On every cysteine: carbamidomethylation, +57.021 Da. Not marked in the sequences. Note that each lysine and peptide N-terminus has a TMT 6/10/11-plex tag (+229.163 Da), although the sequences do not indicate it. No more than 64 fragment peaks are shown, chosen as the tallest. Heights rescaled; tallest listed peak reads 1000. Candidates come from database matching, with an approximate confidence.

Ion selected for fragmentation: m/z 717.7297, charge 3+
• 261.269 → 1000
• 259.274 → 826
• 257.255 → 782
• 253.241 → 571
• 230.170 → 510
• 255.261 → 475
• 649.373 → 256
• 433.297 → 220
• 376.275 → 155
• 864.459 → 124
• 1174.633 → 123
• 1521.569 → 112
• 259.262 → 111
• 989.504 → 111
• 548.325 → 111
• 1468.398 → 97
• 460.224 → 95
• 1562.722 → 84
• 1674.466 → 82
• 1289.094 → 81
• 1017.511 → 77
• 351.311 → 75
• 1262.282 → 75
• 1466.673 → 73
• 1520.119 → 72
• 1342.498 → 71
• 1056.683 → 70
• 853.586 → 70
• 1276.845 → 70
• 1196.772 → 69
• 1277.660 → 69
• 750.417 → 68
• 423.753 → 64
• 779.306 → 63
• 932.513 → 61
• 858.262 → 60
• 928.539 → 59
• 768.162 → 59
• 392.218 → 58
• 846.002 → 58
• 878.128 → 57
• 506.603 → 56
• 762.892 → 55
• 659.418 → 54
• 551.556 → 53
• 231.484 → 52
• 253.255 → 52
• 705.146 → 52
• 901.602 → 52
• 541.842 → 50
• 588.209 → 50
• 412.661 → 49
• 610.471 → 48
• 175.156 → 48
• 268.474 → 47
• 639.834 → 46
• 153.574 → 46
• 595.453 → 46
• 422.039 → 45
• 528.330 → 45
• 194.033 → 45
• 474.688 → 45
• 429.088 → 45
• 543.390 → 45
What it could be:
1. DDKDLEINTTN[Deamidated]GK: probable, 90%
PTMs: deamidation on N11
Formula: C83[13C]12H158N19[15N]3O33
Calculated monoisotopic mass: 2150.1675 Da
Matched intensity: 20%
Backbone bonds with an ion: 9 of 12
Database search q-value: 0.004
Precursor neutral mass: 2150.167 Da
Order taken from the database: D1-D2, K3-D4, L5-E6
Annotation:
• 261.269 → 1000 n/a
• 259.274 → 826 n/a
• 257.255 → 782 n/a
• 253.241 → 571 n/a
• 230.170 → 510 tag ion
• 255.261 → 475 n/a
• 649.373 → 256 y4
• 433.297 → 220 y2
• 376.275 → 155 y1
• 864.459 → 124 y6
• 1174.633 → 123 b6
• 1521.569 → 112 n/a
• 259.262 → 111 n/a
• 989.504 → 111 n/a
• 548.325 → 111 y3
• 1468.398 → 97 n/a
• 460.224 → 95 b2
• 1562.722 → 84 n/a
• 1674.466 → 82 n/a
• 1289.094 → 81 n/a
• 1017.511 → 77 n/a
• 351.311 → 75 n/a
• 1262.282 → 75 n/a
• 1466.673 → 73 n/a
• 1520.119 → 72 n/a
• 1342.498 → 71 n/a
• 1056.683 → 70 n/a
• 853.586 → 70 n/a
• 1276.845 → 70 n/a
• 1196.772 → 69 n/a
• 1277.660 → 69 n/a
• 750.417 → 68 y5
• 423.753 → 64 n/a
• 779.306 → 63 n/a
• 932.513 → 61 b4
• 858.262 → 60 n/a
• 928.539 → 59 n/a
• 768.162 → 59 n/a
• 392.218 → 58 n/a
• 846.002 → 58 n/a
• 878.128 → 57 n/a
• 506.603 → 56 n/a
• 762.892 → 55 n/a
• 659.418 → 54 n/a
• 551.556 → 53 n/a
• 231.484 → 52 n/a
• 253.255 → 52 n/a
• 705.146 → 52 n/a
• 901.602 → 52 n/a
• 541.842 → 50 n/a
• 588.209 → 50 n/a
• 412.661 → 49 n/a
• 610.471 → 48 n/a
• 175.156 → 48 n/a
• 268.474 → 47 n/a
• 639.834 → 46 n/a
• 153.574 → 46 n/a
• 595.453 → 46 n/a
• 422.039 → 45 n/a
• 528.330 → 45 n/a
• 194.033 → 45 n/a
• 474.688 → 45 n/a
• 429.088 → 45 n/a
• 543.390 → 45 n/a

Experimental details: The sample was obtained from Mytilus galloprovincialis. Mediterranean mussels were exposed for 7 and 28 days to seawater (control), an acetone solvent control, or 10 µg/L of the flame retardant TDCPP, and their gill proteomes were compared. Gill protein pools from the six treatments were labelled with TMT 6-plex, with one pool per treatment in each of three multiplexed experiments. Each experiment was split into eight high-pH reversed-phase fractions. Sample conditions: run type: fraction series; material: gills; mixed conditions: control, solvent control (acetone) and TDCPP 10 µg/L at 7 and 28 days; extract: high pH reversed-phase peptide fraction; fraction: fraction 3. The sample was digested using trypsin. Instrument for these spectra: LTQ Orbitrap Elite.